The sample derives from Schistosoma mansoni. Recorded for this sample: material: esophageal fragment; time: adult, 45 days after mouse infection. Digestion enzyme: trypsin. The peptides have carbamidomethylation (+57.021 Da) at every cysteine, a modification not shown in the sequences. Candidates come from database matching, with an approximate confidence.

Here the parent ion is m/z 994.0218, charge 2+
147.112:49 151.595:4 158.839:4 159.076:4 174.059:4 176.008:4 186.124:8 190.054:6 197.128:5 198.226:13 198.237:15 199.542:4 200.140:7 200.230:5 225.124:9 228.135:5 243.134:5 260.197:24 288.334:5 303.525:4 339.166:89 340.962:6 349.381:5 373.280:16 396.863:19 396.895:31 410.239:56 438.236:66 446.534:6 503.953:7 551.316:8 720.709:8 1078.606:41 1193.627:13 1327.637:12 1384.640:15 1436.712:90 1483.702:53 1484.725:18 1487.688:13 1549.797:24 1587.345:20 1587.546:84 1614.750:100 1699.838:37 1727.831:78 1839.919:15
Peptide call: (pyro)-QINVIENDFRDGVMLIK (near certain)
Modified residues: cyclisation to pyroglutamate on the N-terminus
Formula: C88H143N23O27S
Theoretical neutral mass: 1986.0244 Da
Cleavages seen: 12 of 16
Species: Schistosoma mansoni
Observed mass: 1986.029 Da
Stretches of unproven order: Q1-I2, E6-N7, F9-D11
Assigned peaks: {"b14": 1614.750, "y12": 1436.712, "b3": 339.166, "b15": 1727.831, "b4": 438.236, "a4": 410.239, "b13": 1483.702, "y1": 147.112, "y9": 1078.606, "a15": 1699.838, "y13": 1549.797, "y2": 260.197, "y3": 373.280, "b12": 1384.640, "y10": 1193.627, "b11": 1327.637, "b2": 225.124, "b5": 551.316, "internal IN-CO": 200.140, "internal IE": 243.134, "a2": 197.128, "internal IN": 228.135}